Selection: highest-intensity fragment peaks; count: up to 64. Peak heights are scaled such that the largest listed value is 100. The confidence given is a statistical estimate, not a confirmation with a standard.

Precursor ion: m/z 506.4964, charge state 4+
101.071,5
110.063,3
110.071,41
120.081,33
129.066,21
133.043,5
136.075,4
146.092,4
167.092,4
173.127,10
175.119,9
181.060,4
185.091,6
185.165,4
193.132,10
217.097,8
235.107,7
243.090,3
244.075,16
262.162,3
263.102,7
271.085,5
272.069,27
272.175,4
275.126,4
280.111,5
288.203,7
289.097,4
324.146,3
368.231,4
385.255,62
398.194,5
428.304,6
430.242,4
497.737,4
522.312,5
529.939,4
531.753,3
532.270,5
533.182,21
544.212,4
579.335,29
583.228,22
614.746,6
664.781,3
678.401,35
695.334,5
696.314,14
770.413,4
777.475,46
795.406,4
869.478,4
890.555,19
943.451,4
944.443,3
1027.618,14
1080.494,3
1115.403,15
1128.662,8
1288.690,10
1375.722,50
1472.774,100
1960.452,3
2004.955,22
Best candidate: QC(+57.02)FDPSC(+57.02)THIVVGHPLR
Match probability: 0.99
Modifications: carbamidomethylation on C2 and carbamidomethylation on C7
Calculated monoisotopic mass: 2021.9564 Da
Precursor mass error: +0.1 ppm
Matched intensity: 77%
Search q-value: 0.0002
Observed mass: 2021.956 Da
Order not fixed by the main ion series: Q1-C2
Ion assignments: y1 +R 175.12 | y2 +L 288.20 | y3 +P 385.26 | y3++ 193.13 | y4 +H 522.31 | y5 +G 579.34 | y6 +V 678.40 | y7 +V 777.48 | y8 +I 890.56 | y9 +H 1027.62 | y10 +T 1128.66 | y11 +C(+57.02) 1288.69 | y12 +S 1375.72 | y13 +P 1472.77 | y14+++ +D 529.94 | b2 +QC(+57.02) 289.10 | y3-NH3 368.23 | b2-H2O 271.09 | b2-NH3 272.07 | b4-H2O 533.18 | b9-H2O 1115.40 | b10-H2O++ 614.75 | a1 101.07 | internal PS 185.09 | internal FD-CO 235.11 | internal FD 263.10 | internal PSC(+57.02)TH 583.23 | internal PSC(+57.02)THI 696.31 | immonium H 110.07 | immonium F 120.08 | immonium C(cam) 133.04

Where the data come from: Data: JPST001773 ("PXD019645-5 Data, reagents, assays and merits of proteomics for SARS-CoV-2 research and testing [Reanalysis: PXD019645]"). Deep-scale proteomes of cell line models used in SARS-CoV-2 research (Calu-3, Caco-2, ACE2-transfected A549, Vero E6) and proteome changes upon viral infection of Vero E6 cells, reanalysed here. Cleaved with trypsin. The instrument in this experiment was Orbitrap Fusion Lumos.